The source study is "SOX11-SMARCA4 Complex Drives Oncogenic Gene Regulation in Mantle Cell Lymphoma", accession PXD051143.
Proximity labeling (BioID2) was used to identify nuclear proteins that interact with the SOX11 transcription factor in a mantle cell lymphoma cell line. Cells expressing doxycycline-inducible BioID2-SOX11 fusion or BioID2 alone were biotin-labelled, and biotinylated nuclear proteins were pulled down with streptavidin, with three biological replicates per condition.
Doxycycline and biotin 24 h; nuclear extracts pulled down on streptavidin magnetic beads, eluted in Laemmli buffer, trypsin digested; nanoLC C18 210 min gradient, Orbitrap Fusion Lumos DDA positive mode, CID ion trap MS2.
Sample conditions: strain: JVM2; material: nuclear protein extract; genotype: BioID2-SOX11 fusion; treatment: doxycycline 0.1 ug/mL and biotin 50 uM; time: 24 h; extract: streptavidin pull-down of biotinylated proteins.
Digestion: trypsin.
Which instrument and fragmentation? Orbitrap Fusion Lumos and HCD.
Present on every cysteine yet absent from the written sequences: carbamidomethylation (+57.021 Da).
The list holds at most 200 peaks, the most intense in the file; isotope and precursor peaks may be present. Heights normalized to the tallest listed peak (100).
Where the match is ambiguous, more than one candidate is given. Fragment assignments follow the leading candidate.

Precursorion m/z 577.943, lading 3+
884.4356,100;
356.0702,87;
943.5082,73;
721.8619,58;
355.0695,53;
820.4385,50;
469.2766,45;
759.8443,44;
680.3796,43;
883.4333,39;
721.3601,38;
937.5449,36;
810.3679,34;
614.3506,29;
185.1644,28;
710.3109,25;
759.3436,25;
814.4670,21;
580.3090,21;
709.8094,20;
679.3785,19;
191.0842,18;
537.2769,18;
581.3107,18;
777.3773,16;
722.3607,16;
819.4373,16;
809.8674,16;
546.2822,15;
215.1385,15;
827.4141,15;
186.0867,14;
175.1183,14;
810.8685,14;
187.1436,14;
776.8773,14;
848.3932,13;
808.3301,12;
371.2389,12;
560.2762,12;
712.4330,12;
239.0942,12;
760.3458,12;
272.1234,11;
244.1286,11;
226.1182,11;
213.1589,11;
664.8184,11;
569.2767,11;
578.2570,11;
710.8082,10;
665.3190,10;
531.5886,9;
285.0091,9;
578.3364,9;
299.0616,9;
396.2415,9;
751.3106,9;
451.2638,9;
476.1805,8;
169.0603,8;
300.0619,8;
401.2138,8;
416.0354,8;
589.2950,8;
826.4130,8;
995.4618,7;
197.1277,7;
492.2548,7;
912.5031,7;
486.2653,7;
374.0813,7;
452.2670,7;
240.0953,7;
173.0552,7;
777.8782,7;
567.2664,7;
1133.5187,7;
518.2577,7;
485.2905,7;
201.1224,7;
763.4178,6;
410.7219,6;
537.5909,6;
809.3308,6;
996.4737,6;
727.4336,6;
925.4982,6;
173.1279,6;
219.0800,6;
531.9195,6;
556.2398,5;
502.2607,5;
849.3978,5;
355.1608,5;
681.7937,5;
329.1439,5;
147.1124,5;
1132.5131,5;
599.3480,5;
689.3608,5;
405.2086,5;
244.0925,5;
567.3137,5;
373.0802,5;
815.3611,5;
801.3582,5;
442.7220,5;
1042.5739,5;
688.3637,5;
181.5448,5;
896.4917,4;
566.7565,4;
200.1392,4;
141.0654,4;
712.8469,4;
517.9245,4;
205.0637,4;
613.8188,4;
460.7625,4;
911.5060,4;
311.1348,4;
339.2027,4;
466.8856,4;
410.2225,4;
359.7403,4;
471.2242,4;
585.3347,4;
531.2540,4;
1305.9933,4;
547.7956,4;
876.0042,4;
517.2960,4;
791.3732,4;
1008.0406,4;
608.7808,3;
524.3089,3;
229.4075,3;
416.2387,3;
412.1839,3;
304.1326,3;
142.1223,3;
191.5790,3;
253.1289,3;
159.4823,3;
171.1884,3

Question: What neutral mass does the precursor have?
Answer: Applying (m/z − 1.00728) × 3 yields 1730.807 Da.

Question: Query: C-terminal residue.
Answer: R, arginine.

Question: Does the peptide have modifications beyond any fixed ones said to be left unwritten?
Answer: Negative.

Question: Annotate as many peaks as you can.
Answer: 175.1183 (y1) | 187.1436 (a2) | 197.1277 (b2-H2O) | 215.1385 (b2) | 401.2138 (y3) | 442.7220 (b8++) | 502.2607 (y4) | 566.7565 (y9++) | 589.2950 (y5) | 688.3637 (y6) | 709.8094 (y12++) | 710.3109 (y12++ isotope) | 710.8082 (y12++ 2nd isotope) | 759.3436 (y13++) | 759.8443 (y13++ isotope) | 760.3458 (y13++ 2nd isotope) | 801.3582 (y14-NH3++) | 809.8674 (y14++) | 848.3932 (y7) | 849.3978 (y7 isotope) | 884.4356 (b8) | 995.4618 (y8) | 996.4737 (y8 isotope) | 1132.5131 (y9) | 1133.5187 (y9 isotope)

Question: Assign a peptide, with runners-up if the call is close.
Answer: ITVGNDHFCVSTPER [99%]
Likely also present: DGVGM[Oxidation]VEYLR (2+), giving 173.0552 (b2) | 272.1234 (b3) | 329.1439 (b4) | 451.2638 (y3) | 476.1805 (b5) | 580.3090 (y4) | 679.3785 (y5) | 826.4130 (y6) | 883.4333 (y7)